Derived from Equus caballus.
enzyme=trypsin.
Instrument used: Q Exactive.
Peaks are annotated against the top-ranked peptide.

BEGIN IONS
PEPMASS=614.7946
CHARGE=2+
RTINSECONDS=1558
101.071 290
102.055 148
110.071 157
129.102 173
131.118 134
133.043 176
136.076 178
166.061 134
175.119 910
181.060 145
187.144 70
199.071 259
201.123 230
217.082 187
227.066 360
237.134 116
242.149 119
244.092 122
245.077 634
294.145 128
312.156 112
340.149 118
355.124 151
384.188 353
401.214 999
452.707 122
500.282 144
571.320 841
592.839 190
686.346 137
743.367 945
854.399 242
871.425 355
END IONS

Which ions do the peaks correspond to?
[(175.119, "y1+"), (401.214, "y3+"), (500.282, "y4+"), (571.320, "y5+"), (686.346, "y6+"), (743.367, "y7+"), (871.425, "y8+"), (245.077, "b2+"), (384.188, "y3-NH3+"), (854.399, "y8-NH3+"), (227.066, "b2-H2O+"), (340.149, "b3-H2O+"), (102.055, "a1+"), (217.082, "a2+"), (242.149, "internal LQ"), (244.092, "internal GDA"), (101.071, "imm. Q")]

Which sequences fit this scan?
EDLQGDAVPER (firm, 99%)